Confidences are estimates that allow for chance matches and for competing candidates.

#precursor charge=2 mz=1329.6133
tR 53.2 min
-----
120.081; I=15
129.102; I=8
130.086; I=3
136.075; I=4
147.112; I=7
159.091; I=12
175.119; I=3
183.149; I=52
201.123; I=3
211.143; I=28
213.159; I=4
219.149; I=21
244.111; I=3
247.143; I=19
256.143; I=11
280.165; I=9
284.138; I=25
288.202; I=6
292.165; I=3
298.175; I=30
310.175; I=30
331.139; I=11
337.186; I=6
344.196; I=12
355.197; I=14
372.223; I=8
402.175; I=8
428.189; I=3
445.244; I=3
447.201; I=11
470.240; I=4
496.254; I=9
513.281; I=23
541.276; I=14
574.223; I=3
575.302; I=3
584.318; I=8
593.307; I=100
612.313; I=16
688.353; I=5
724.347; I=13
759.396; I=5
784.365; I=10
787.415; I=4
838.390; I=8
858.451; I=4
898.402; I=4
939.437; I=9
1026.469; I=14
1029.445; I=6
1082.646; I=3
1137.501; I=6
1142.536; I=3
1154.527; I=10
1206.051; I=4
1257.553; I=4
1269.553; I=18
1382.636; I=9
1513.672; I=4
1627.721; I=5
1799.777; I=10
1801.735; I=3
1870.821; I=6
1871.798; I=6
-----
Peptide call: FVPISGWAGDNMIDKSTNMPWYK isolated at M+1
Reliability: moderate
Next best: FVPISGWAGDN(deam)MIDKSTNMPWYK [very low]
A deamidated peptide is hard to tell from a heavier isotope of the unmodified one.
From protein: Elongation factor 1-alpha (PMIC02512_LOCUS172, A0A7S2TAP8)
Location: 190-212
Fragment ions under the best match:
y(1)	147.112
y(2)	310.175
y(3)	496.254
y(4)	593.307
y(5)	724.347
y(6)	838.390
y(7)	939.437
y(8)	1026.469
y(21)^2	1206.051
b(2)	247.143
b(3)	344.196
b(7)	787.415
b(8)	858.451
y(1)-H2O	129.102
y(1)-NH3	130.086
y(2)-H2O	292.165
a(2)	219.149
int. PI-CO	183.149
int. IS	201.123
int. PI	211.143
int. PW-CO	256.143
int. PIS-H2O	280.165
int. PW	284.138
int. PIS	298.175
int. SGW	331.139
int. PISG	355.197
int. SGWA	402.175
int. PWY	447.201
int. PISGW	541.276
int. PISGWA	612.313
immonium F	120.081
immonium Y	136.075
immonium W	159.091

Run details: The material is from Prorocentrum donghaiense. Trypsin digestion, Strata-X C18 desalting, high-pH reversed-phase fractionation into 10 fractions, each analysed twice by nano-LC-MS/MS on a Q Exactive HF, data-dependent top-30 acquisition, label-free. Digestion was done with trypsin. MS2 spectra: HCD, acquired on Q Exactive HF.